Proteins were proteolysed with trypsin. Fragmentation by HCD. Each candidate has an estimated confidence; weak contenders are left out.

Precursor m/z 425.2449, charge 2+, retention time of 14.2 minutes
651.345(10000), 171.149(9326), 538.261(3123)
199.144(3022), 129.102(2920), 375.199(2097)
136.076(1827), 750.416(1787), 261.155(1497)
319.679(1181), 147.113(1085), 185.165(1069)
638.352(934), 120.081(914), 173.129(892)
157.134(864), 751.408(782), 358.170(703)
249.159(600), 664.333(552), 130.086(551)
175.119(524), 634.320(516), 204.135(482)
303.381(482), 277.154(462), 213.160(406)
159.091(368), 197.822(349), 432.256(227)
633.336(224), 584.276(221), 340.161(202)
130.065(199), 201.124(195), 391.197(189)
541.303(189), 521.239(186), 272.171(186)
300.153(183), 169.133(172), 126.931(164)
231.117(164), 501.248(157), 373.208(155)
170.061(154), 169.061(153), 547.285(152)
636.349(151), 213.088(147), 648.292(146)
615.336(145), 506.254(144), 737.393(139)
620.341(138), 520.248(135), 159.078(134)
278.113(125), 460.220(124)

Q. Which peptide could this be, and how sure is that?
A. VVLYNGGK
Match probability: 99%

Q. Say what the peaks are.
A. 129.10 y1-18 | 130.09 y1-17 | 136.08 immonium Y | 147.11 y1 | 171.15 a2 | 185.17 internal-VL-28 | 199.14 b2 | 204.14 y2 | 213.16 internal-VL | 249.16 internal-LY-28 | 261.16 y3 | 277.15 internal-LY | 278.11 internal-YN | 358.17 y4-17 | 375.20 y4 | 391.20 internal-LYN | 521.24 y5-17 | 538.26 y5 | 634.32 y6-17 | 651.35 y6 | 750.42 y7

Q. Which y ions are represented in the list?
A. y1, y2, y3, y4, y5, y6 and y7.

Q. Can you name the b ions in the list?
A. b2.